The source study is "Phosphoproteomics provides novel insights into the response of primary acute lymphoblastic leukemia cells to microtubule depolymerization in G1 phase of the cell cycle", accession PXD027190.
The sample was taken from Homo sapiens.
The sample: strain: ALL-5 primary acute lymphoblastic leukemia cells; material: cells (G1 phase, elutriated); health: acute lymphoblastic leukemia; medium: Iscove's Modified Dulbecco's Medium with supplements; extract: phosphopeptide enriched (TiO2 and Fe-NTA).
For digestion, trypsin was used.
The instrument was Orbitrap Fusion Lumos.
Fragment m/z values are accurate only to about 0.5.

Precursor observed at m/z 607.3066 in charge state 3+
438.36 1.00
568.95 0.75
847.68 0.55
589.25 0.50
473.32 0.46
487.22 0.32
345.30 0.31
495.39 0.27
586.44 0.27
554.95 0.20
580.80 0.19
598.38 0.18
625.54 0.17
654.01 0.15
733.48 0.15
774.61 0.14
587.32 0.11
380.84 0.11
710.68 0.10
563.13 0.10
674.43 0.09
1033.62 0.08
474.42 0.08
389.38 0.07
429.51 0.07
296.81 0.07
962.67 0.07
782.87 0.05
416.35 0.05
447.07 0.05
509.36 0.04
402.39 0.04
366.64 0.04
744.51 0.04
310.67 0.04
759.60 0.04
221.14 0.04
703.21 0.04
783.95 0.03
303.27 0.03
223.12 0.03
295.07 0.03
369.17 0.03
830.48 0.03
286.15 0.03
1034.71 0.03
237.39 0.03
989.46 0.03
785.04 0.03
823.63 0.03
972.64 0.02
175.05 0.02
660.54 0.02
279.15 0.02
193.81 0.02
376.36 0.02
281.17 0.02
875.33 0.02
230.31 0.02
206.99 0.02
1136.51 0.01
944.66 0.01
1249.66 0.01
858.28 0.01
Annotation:
175.05	y1
303.27	y2
416.35	y3
473.32	y4
237.39	y4²⁺
586.44	y5
733.48	y6
847.68	y7
962.67	y8
1033.62	y9
487.22	b6²⁺
674.43	b9²⁺
759.60	b11²⁺
823.63	b12²⁺
286.15	y2-NH3
345.30	b4-H3PO4²⁺
380.84	b5-H3PO4²⁺
438.36	b6-H3PO4²⁺
989.46	b7-H3PO4
495.39	b7-H3PO4²⁺
568.95	b8-H3PO4²⁺
1249.66	b9-H3PO4
654.01	b10-H3PO4²⁺
710.68	b11-H3PO4²⁺
774.61	b12-H3PO4²⁺
625.54	b9-H3PO4²⁺ or y11-H2O²⁺
474.42	y4 iso1
587.32	y5 iso1
1034.71	y9 iso1
Candidates, best first: {"(tmt)-RS(ph)FSADNFIGIQR": "fair", "(tmt)-RSFS(ph)ADNFIGIQR": "speculative"}